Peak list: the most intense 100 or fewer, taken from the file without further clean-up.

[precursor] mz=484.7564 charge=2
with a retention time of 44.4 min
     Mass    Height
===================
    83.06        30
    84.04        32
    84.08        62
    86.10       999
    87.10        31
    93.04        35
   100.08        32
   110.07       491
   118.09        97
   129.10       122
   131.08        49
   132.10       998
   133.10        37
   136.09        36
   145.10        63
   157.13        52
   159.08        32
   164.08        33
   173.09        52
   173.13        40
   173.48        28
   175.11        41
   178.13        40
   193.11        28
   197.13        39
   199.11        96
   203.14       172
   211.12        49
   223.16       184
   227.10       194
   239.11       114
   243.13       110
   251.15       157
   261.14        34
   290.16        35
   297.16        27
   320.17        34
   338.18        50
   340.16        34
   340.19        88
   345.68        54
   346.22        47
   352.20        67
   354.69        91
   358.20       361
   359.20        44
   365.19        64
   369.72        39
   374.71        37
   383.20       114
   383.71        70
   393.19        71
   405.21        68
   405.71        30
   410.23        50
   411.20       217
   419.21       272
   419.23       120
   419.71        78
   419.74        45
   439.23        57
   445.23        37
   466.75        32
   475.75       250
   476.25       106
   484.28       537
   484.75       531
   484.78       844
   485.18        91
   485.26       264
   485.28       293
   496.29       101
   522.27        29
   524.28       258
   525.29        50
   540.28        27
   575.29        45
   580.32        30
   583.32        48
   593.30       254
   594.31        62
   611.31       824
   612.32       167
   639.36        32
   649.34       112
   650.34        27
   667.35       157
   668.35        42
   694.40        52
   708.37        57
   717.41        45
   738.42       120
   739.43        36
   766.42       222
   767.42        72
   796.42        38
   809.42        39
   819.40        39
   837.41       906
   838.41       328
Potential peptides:
  ATTHLSPEL [almost certain, 99%]
Elemental formula: C42H69N11O15; Theoretical neutral mass: 967.4975 Da; Explained intensity: 68%; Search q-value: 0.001; Taxon: Homo sapiens; Measured neutral mass: 967.498 Da; Residues whose order the peaks leave open: A1-T2, T3-H4
Peak identities:
132.10	y(1)+
261.14	y(2)+
358.20	y(3)+
445.23	y(4)+
796.42	y(7)+
173.09	b(2)+
411.20	b(4)+
524.28	b(5)+
611.31	b(6)+
708.37	b(7)+
354.69	b(7)++
837.41	b(8)+
419.21	b(8)++
243.13	y(2)-H2O+
340.19	y(3)-H2O+
393.19	b(4)-H2O+
593.30	b(6)-H2O+
297.16	b(6)-H2O++
345.68	b(7)-H2O++
819.40	b(8)-H2O+
145.10	a(2)+
383.20	a(4)+
496.29	a(5)+
583.32	a(6)+
475.75	parent-H2O++
484.75	parent++
199.11	PE-CO internal
211.12	TH-CO internal
223.16	HL-CO internal
227.10	PE internal
239.11	TH internal
251.15	HL internal
320.17	HLS-H2O internal
338.18	HLS internal
340.16	TTH internal
352.20	THL internal
439.23	THLS internal
84.04	imm. E-H2O
86.10	imm. L/I
110.07	imm. H
87.10	imm. L/I isotope
133.10	y(1)+ isotope
359.20	y(3)+ isotope
419.71	b(8)++ isotope
476.25	parent-H2O++ isotope
485.26	parent++ isotope
525.29	b(5)+ isotope
594.31	b(6)-H2O+ isotope
612.32	b(6)+ isotope
838.41	b(8)+ isotope

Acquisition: Species sampled: Homo sapiens. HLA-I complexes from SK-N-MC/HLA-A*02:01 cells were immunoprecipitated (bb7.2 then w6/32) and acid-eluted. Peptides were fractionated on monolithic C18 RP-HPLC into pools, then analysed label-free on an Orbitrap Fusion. Sample details: run type: fraction series; strain: SK-N-MC expressing HLA-A*02:01; material: cells; health: Ewing sarcoma; treatment: interferon gamma; dose: 100 IU/mL; time: 24 h; extract: HLA class I peptides (bb7.2 immunoprecipitation); fraction: 6. The peptides were analyzed without enzymatic digestion. Setup: Orbitrap Fusion, HCD.